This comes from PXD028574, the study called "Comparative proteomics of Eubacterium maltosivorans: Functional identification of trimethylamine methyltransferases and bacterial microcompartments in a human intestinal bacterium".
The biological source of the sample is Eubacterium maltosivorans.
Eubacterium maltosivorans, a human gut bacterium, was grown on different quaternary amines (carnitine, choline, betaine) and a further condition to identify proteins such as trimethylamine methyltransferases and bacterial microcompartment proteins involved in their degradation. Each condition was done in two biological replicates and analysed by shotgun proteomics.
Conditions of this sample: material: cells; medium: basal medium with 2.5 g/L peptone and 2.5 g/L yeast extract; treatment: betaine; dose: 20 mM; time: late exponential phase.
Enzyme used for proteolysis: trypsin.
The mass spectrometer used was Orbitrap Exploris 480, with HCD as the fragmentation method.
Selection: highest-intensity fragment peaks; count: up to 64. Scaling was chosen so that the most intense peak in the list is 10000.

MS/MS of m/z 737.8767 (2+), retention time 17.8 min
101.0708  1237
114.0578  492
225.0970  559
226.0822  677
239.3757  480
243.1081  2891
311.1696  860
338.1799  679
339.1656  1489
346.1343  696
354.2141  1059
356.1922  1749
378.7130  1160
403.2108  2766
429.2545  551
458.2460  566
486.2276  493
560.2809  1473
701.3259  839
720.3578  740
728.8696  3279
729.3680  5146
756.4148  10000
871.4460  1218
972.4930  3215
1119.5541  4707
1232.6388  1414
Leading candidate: QNIFTDPQKPMR (99%)
Theoretical neutral mass: 1473.7398 Da; Precursor error: -0.7 ppm; Bonds covered: 6 of 11; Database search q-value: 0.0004; Protein: Acetyl-CoA synthase subunit gamma (CPZ25_018695, A0A4V1GMH0); Location: 309-320; Organism: Eubacterium maltosivorans; Measured neutral mass: 1473.739 Da; Order taken from the database: Q1-N2, P7-K9, P10-R12
Assigned peaks:
  403.21 y3
  756.41 y6
  378.71 y6²⁺
  871.45 y7
  972.49 y8
  1119.55 y9
  560.28 y9²⁺
  1232.64 y10
  243.11 b2
  356.19 b3
  225.10 b2-H2O
  226.08 b2-NH3
  338.18 b3-H2O
  339.17 b3-NH3
  486.23 b4-NH3
  701.33 b6-H2O
  101.07 a1
  728.87 precursor-H2O²⁺
  729.37 precursor-NH3²⁺
  354.21 internal PQK